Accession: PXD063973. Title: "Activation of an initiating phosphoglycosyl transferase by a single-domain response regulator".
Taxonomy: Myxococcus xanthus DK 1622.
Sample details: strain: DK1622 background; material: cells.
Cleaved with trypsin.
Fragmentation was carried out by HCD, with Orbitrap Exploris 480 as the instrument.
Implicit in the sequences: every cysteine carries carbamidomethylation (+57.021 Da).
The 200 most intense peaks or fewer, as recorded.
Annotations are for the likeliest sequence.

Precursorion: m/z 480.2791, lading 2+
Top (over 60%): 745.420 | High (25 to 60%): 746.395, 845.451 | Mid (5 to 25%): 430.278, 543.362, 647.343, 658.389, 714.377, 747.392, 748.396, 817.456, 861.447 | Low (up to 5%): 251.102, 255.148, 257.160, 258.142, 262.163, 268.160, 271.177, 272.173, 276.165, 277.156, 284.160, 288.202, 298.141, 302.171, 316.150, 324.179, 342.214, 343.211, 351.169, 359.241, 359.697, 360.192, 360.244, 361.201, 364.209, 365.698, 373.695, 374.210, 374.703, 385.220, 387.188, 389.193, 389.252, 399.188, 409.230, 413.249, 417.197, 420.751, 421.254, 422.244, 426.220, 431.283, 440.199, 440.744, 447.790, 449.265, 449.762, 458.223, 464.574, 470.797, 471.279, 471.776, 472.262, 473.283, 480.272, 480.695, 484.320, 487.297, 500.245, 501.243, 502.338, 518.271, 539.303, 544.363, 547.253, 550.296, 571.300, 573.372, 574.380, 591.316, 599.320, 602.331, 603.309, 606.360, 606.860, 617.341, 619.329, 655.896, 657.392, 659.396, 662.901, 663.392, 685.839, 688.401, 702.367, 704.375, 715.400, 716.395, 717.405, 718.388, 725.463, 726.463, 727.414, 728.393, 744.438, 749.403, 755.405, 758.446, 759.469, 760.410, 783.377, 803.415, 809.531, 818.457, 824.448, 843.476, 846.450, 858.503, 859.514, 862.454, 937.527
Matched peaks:
y2 +IR 288.202
y3 +A 359.241
y4 +A 430.278
y5 +L 543.362
y6 +D 658.389
y7 +S 745.420
y8 +L 858.503
b3 +TLS 302.171
b4 +D 417.197
y2-NH3 271.177
y3-NH3 342.214
y4-NH3 413.249
y7-H2O 727.414
y7-NH3 728.393
y7-H2O(2+) 364.209
y8-H2O(2+) 420.751
b3-H2O 284.160
b4-H2O 399.188
parent-H2O(2+) 471.279
internal LSD-H2O 298.141
internal LSD 316.150
internal SDLA 387.188
y3 iso1 360.244
y4 iso1 431.283
parent-H2O(2+) iso1 471.776
y5 iso1 544.363
y6 iso1 659.396
Interpretation: TLSDLAAIR
Conf.: 0.99
Modified residues: none | Monoisotopic mass: 958.5447 Da | Intensity explained: 41% | Cleavages seen: 7 of 8 | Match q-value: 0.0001 | From protein: Methyl-accepting chemotaxis protein (MCP) signaling domain (MXAN_3453, Q1D6S3)
Probably mixed in: GMFSGAHSLTETYLNHR/4 at m/z 480.98, with y3 426.220, y4 539.303, y5 702.367, y6 803.415